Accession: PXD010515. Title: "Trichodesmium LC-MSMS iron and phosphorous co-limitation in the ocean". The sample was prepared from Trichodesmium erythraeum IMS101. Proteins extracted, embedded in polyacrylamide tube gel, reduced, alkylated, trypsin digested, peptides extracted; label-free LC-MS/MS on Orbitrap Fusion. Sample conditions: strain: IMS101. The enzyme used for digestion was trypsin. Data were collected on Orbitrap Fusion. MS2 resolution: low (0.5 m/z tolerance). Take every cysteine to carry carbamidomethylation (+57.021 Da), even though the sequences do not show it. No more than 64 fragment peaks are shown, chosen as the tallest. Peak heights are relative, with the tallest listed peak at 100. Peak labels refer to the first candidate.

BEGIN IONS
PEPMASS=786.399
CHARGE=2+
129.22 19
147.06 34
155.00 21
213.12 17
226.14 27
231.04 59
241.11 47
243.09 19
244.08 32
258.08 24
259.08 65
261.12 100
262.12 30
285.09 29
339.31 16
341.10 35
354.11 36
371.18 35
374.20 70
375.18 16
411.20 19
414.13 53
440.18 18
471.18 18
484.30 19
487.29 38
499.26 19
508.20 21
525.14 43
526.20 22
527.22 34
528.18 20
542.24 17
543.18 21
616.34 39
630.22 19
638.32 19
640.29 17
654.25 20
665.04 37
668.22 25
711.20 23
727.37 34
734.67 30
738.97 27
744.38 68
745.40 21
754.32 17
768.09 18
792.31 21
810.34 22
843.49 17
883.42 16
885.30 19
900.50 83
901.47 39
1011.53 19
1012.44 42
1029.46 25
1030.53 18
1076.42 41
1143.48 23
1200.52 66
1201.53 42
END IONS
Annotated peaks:
y1 +K 147.06
y2 +N 261.12
y3 +I 374.20
y4 +I 487.29
y5 +E 616.34
y6 +Q 744.38
y7 +V 843.49
y8 +G 900.50
y9 +E 1029.46
y10 +N 1143.48
y11 +G 1200.52
b2 +EE 259.08
b5 +LGN 543.18
y2-H2O 243.09
y6-NH3 727.37
y8-NH3 883.42
y9-H2O 1011.53
b2-H2O 241.11
b3-H2O 354.11
b4-H2O 411.20
b5-H2O 525.14
b6-H2O 654.25
b7-H2O 711.20
b8-H2O 810.34
a2 231.04
y3 isotope 375.18
y6 isotope 745.40
y8 isotope 901.47
y9 isotope 1030.53
y11 isotope 1201.53
Leading candidate: EELGNEGVQEIINK (confident)
PTMs: none | Chemical formula: C66H110N18O26 | Theoretical neutral mass: 1570.7839 Da | Share of listed intensity explained: 57% | Bond coverage: 12 of 13 | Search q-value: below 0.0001 | Source protein: DUF937 domain-containing protein (Tery_2733, Q111A7) | Location: 59-72 | Species: Trichodesmium erythraeum | Neutral mass: 1570.783 Da | Order not shown by the fragments: none